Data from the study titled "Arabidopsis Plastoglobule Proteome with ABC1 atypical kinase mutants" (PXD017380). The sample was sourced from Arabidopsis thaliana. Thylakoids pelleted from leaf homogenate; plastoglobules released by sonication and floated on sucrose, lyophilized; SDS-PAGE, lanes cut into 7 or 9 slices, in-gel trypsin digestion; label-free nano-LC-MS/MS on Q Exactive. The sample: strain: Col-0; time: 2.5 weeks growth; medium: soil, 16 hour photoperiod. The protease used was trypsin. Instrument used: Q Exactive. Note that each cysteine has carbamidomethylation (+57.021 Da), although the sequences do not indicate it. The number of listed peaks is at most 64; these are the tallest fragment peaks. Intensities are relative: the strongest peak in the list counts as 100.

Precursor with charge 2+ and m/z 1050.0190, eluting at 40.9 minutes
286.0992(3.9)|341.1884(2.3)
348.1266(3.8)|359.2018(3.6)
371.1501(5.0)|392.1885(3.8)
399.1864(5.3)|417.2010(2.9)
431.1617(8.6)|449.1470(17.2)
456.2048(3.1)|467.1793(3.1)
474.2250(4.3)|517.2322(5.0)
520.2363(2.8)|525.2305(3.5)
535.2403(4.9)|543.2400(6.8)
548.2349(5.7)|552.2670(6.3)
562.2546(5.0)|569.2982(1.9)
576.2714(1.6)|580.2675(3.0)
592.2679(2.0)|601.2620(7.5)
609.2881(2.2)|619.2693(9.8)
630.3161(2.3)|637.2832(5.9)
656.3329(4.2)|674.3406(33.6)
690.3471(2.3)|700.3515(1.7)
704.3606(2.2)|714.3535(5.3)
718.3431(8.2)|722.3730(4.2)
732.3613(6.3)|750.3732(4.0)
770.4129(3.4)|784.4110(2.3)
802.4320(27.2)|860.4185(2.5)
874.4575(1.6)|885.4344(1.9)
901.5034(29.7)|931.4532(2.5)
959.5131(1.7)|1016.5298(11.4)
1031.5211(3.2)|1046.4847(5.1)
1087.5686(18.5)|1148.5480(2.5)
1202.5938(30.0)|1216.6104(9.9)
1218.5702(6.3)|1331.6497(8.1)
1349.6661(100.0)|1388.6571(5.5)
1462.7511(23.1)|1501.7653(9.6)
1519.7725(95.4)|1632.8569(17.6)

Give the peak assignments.
674.3406 → y7
802.4320 → y8
901.5034 → y9
1016.5298 → y10
1087.5686 → y11
1202.5938 → y12
1349.6661 → y13
1462.7511 → y14
1519.7725 → y15
1632.8569 → y16
467.1793 → b4
580.2675 → b5
637.2832 → b6
750.3732 → b7
656.3329 → y7-H2O
1331.6497 → y13-H2O
1501.7653 → y15-H2O
562.2546 → b5-H2O
619.2693 → b6-H2O
732.3613 → b7-H2O
552.2670 → a5
609.2881 → a6
722.3730 → a7
417.2010 → internal DSTL
543.2400 → internal PSGETA

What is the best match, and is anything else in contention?
1. YDSTLGIFDADVKPSGETAI (prob. 0.99)

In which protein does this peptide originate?
Glyceraldehyde-3-phosphate dehydrogenase GAPA1, chloroplastic (GAPA1, P25856), residues 108 to 127 (other genes whose proteins hold it: 1).

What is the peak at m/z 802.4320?
m/z 802.4320 is identified as y8, representing the last 8 residues (KPSGETAI), charge 1+.